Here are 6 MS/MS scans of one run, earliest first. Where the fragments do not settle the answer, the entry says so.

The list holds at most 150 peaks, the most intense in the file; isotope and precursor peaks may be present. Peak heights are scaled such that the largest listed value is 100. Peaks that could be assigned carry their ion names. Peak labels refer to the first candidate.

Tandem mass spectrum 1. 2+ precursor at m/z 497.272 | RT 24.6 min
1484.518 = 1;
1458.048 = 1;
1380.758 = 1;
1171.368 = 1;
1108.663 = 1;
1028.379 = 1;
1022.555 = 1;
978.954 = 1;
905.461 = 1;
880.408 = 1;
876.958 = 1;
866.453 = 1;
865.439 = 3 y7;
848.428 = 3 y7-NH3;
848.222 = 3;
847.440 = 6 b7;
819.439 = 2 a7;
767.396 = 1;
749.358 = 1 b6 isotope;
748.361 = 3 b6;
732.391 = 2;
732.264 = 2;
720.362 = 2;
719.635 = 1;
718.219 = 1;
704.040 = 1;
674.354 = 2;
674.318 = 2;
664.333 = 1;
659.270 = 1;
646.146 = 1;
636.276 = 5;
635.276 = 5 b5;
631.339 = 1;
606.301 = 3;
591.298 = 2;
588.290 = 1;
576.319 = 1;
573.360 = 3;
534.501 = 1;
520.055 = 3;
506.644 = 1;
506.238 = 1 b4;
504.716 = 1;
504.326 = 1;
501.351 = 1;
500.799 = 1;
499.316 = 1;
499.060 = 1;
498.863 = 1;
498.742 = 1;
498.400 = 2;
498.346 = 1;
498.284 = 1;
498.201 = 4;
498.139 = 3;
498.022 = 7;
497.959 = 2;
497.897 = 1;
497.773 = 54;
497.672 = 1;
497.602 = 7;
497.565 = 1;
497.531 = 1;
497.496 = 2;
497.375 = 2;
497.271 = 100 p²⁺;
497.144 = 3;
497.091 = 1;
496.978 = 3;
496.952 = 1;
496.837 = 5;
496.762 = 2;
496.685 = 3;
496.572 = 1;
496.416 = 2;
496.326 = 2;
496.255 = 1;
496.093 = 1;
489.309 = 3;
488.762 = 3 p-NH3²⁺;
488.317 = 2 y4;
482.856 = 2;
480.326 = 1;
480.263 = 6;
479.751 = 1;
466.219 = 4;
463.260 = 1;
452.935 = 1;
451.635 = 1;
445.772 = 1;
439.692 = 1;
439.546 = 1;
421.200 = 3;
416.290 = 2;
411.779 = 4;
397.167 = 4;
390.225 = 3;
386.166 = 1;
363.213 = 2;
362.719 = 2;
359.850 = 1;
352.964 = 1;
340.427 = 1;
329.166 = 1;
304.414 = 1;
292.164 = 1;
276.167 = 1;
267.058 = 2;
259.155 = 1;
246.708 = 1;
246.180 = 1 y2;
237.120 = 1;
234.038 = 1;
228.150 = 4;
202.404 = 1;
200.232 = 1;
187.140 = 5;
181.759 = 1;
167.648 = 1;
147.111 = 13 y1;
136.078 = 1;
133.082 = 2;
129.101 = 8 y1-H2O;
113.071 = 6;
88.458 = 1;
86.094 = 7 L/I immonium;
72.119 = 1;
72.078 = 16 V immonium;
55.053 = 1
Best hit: KMVM[Oxidation]EIVK
Probability correct: 0.45
Runners-up: KM[Oxidation]VMEIVK, probability 0.10; anything else, probability 0.45

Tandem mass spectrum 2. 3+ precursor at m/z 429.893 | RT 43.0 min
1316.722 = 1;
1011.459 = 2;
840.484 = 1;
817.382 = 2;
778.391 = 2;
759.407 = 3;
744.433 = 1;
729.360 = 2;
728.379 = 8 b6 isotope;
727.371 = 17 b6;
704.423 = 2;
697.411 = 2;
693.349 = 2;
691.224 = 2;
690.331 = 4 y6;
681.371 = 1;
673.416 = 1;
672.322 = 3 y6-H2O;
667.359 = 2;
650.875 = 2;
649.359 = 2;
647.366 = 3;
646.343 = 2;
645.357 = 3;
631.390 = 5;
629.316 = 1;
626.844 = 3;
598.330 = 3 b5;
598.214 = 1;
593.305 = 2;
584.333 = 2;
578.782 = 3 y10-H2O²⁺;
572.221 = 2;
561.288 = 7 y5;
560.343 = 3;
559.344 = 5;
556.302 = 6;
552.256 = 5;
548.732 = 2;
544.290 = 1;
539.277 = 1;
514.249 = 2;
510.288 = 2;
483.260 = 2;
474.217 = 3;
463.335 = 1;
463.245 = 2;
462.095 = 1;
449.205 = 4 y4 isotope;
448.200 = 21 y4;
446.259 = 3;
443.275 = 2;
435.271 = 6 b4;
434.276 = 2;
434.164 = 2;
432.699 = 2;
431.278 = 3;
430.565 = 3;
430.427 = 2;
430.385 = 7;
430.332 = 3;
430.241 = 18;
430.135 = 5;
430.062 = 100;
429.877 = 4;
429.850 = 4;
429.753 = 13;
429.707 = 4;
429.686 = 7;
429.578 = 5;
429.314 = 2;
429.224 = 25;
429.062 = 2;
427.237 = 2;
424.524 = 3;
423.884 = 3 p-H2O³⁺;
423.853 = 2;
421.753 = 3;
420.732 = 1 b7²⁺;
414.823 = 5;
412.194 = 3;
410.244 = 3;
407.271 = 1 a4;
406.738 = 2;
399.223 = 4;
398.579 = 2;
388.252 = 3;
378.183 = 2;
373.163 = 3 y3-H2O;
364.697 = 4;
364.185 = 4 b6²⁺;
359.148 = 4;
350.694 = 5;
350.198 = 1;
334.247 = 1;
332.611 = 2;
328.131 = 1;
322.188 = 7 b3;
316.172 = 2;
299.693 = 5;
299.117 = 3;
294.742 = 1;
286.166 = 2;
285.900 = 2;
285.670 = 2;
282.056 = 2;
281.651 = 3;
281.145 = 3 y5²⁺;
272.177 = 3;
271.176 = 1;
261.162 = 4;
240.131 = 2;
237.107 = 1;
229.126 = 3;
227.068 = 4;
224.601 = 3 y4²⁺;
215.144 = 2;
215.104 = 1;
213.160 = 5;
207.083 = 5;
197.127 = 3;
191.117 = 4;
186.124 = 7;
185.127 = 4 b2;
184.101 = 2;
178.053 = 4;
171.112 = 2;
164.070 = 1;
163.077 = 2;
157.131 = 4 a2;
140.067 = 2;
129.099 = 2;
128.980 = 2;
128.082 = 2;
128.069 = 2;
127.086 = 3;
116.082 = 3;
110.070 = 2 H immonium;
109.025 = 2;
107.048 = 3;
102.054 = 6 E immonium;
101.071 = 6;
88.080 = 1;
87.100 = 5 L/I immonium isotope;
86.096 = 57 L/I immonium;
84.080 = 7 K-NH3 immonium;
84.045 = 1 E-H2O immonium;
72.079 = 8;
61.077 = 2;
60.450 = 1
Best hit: LAHLYEIGEDK
Probability correct: 0.98

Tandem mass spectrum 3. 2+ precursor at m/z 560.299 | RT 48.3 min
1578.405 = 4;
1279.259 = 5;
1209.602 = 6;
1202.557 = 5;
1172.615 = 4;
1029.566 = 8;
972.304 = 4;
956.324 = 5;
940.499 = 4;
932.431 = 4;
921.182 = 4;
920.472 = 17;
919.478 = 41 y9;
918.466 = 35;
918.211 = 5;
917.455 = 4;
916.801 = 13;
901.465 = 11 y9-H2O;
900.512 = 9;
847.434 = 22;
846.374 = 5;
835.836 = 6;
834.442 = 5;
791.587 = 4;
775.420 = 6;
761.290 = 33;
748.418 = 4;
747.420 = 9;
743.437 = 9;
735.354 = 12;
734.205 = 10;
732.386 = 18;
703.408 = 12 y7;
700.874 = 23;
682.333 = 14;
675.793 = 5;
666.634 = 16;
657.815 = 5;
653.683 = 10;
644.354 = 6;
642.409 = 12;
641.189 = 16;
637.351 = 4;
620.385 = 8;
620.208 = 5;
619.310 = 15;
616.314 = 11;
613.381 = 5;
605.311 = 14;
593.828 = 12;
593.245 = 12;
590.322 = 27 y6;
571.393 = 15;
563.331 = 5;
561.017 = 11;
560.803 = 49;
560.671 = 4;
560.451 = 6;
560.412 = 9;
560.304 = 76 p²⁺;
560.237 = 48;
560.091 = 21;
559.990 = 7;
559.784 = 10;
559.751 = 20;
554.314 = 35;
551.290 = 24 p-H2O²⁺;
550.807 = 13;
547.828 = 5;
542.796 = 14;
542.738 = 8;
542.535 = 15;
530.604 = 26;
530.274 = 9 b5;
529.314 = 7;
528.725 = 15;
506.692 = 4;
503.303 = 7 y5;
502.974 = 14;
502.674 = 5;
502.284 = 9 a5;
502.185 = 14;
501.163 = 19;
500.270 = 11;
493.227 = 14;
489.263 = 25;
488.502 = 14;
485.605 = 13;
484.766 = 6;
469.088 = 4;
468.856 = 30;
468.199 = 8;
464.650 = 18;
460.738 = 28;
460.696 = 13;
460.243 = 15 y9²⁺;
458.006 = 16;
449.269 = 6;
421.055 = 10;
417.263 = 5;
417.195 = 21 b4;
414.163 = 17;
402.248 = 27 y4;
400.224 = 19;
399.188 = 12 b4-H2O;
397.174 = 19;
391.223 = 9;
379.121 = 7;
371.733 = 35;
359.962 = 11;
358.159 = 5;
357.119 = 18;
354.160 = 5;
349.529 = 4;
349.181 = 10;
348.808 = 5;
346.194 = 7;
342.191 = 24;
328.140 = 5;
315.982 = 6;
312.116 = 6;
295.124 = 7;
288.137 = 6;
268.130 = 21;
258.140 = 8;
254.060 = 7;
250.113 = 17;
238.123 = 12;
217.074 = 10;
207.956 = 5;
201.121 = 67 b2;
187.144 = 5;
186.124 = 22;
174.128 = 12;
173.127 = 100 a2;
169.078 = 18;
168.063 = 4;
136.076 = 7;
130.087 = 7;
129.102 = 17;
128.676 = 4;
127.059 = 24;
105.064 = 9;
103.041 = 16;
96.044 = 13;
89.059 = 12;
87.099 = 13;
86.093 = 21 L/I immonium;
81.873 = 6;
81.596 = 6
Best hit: SLSELSTGLGR
Probability correct: 0.90

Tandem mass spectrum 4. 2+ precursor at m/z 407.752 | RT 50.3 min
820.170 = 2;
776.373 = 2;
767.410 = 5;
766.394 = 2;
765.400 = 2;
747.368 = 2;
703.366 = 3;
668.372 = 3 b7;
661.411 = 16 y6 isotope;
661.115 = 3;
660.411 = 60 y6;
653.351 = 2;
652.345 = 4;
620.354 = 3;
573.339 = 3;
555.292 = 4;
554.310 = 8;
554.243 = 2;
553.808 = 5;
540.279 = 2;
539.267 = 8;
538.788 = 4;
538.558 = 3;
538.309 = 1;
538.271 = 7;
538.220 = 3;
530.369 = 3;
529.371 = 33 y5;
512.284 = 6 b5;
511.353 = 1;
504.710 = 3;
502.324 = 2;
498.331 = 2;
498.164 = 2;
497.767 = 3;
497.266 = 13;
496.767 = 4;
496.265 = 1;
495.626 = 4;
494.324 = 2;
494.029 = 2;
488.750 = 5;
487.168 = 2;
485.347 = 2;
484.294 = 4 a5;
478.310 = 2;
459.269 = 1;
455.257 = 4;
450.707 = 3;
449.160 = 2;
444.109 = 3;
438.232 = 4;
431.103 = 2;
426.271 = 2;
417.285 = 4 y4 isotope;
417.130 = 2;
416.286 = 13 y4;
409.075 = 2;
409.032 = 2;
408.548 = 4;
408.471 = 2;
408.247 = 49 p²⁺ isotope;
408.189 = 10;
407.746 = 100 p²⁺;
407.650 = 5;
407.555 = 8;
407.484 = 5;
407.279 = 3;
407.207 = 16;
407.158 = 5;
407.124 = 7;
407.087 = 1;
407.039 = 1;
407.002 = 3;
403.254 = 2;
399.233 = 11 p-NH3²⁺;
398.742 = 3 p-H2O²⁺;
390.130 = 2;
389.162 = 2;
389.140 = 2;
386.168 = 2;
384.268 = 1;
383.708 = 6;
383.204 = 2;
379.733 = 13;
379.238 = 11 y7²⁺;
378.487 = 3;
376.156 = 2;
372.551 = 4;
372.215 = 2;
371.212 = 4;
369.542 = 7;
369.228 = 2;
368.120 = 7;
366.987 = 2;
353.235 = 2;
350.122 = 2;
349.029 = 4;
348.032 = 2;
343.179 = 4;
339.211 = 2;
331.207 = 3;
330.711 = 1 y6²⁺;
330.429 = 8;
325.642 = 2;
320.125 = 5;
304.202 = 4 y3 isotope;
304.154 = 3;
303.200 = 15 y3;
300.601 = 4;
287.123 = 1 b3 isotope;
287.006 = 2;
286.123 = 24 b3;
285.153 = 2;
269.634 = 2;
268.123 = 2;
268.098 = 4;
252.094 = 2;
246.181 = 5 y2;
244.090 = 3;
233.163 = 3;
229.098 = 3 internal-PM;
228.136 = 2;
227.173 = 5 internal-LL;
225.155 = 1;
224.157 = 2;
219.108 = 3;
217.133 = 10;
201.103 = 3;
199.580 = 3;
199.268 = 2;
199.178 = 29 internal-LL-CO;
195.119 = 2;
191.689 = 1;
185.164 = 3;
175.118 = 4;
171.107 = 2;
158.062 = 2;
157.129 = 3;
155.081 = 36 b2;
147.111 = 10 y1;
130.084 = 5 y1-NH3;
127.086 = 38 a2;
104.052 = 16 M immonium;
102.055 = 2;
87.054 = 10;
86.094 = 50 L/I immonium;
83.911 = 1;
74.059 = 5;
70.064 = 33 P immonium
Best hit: GPMLLGVK
Probability correct: 0.90

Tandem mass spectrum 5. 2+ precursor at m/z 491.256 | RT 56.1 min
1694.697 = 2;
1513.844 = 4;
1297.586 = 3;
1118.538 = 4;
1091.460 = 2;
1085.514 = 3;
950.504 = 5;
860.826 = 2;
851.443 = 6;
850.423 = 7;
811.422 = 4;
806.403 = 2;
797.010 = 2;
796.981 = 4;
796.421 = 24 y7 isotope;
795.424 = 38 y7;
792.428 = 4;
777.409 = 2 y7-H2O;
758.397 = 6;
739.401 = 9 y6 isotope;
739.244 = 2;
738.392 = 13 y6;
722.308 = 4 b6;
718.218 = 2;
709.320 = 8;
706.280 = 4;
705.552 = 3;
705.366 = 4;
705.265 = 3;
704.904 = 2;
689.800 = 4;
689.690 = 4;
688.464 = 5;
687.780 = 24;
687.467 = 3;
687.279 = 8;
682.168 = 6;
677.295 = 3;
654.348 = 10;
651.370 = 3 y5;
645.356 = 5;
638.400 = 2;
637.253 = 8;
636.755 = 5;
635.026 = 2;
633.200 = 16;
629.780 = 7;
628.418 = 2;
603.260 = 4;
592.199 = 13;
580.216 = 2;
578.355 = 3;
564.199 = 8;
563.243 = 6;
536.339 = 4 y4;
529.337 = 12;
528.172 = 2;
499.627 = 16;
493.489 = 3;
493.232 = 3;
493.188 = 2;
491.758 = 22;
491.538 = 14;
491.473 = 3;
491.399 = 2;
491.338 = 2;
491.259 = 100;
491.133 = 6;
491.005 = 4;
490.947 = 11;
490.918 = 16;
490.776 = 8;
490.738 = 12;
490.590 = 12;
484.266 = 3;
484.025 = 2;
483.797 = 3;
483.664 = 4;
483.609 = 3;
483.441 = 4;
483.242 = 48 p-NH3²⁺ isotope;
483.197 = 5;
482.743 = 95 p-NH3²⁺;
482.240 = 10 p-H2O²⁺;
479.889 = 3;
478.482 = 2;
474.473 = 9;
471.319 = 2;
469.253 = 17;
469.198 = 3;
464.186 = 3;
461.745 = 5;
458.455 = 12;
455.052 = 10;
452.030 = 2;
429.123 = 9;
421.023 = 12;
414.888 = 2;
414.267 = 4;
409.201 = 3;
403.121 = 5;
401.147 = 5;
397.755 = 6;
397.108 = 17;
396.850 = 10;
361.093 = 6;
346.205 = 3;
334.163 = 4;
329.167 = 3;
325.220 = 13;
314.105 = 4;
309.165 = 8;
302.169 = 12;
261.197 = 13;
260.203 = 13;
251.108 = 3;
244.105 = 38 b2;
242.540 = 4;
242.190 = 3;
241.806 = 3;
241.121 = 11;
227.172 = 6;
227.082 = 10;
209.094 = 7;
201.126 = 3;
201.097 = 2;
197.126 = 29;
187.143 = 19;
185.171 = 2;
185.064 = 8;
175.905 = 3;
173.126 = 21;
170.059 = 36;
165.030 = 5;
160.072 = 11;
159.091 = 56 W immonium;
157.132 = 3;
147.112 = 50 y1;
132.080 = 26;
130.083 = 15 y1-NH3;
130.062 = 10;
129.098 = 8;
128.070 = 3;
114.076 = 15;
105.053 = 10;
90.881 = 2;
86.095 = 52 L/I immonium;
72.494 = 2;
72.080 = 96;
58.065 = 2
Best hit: WGSDYLLK
Probability correct: 0.99

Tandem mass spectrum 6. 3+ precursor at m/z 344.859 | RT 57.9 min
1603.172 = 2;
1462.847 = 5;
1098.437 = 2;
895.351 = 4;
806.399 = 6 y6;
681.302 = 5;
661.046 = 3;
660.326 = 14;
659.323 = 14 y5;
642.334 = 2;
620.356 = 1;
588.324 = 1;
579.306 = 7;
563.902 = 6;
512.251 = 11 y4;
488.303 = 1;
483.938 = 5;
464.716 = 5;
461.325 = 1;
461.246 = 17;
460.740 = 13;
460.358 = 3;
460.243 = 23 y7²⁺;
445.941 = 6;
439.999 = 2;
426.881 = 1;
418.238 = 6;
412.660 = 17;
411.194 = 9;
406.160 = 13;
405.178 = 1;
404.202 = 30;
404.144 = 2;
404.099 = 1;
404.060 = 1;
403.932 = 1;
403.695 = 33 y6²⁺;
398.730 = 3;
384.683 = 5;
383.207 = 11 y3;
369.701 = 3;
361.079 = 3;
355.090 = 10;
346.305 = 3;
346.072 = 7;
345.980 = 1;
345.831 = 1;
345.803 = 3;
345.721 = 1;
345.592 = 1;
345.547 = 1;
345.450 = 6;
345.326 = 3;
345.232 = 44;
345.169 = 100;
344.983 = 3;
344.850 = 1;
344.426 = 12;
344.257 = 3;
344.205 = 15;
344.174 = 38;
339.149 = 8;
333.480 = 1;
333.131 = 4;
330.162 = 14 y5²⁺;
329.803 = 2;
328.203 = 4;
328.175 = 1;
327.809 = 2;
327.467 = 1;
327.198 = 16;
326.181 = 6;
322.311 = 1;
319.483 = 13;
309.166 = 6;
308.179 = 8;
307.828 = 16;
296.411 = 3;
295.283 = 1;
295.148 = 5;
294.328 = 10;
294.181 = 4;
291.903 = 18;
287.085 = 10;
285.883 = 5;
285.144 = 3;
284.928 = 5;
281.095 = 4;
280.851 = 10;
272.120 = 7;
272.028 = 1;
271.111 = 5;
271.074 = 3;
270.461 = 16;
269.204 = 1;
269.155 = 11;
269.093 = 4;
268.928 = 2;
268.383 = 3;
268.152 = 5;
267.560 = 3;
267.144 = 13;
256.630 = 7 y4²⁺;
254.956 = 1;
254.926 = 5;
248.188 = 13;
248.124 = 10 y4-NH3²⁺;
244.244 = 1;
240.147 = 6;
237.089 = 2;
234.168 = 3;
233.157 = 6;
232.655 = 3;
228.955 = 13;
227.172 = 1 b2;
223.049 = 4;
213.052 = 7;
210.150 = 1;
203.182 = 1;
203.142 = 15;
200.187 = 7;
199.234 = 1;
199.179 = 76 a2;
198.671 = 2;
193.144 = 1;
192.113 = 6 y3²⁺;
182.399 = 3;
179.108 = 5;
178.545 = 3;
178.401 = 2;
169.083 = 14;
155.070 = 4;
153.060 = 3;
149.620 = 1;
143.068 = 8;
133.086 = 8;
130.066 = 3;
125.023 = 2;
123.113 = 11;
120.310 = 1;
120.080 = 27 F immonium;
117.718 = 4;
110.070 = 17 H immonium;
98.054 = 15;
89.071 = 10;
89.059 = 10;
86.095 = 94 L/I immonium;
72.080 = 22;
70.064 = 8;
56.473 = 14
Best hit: LLFFEHAR
Probability correct: 0.99

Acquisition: The specimen is from Morus alba. Lyophilized cells washed, phenol protein extraction, methanol/ammonium acetate precipitation, trypsin digestion, C18 cleanup; Agilent 1290 UHPLC with AdvanceBio Peptide mapping column, 3-40% ACN gradient, 6550 iFunnel Q-TOF, Auto MS/MS top 20, label-free. The sample: material: suspension culture cells; extract: total protein, phenol extraction, tryptic digest. Proteins were cut into peptides with trypsin. The spectra come from 6550 iFunnel Q-TOF LC/MS, and fragmentation was by CID.